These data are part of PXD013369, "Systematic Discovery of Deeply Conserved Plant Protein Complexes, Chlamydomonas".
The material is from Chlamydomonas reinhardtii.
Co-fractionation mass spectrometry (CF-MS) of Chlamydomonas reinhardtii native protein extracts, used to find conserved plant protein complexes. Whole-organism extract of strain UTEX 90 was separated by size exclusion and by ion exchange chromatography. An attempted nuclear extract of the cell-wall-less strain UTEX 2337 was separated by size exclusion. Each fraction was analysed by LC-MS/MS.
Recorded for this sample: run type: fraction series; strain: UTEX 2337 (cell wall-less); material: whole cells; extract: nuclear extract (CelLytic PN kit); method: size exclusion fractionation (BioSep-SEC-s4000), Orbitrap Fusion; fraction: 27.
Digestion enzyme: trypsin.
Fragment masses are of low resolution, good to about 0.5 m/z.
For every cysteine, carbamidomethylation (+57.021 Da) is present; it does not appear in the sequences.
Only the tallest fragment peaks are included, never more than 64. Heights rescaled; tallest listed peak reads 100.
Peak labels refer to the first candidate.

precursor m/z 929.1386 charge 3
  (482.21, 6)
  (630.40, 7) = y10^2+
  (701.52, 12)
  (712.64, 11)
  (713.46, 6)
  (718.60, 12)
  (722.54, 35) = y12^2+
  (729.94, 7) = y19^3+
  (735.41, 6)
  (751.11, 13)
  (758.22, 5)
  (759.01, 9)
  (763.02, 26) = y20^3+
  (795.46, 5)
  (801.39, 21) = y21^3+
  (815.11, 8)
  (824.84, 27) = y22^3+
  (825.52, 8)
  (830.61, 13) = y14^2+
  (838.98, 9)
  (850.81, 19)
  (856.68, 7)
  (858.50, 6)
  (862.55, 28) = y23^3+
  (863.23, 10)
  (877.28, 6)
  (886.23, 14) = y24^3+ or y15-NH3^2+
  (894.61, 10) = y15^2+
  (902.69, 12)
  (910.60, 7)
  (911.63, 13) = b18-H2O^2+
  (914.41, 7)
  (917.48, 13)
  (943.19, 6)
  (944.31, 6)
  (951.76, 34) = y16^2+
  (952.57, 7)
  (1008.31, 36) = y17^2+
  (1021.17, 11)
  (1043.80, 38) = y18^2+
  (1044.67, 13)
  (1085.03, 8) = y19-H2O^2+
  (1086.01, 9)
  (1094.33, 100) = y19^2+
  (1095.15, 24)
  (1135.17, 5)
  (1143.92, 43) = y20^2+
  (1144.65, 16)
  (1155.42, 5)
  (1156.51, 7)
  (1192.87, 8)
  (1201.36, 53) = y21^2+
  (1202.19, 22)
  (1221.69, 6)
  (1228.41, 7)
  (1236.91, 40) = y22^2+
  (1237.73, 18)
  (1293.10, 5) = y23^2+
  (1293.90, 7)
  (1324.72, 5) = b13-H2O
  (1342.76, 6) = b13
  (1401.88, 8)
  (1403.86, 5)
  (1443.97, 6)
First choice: EALADVTAINKTDLASPETQEQERR, probability 0.99
Mods: none
Mass error: +1.8 ppm
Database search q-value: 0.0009
Observed mass: 2784.394 Da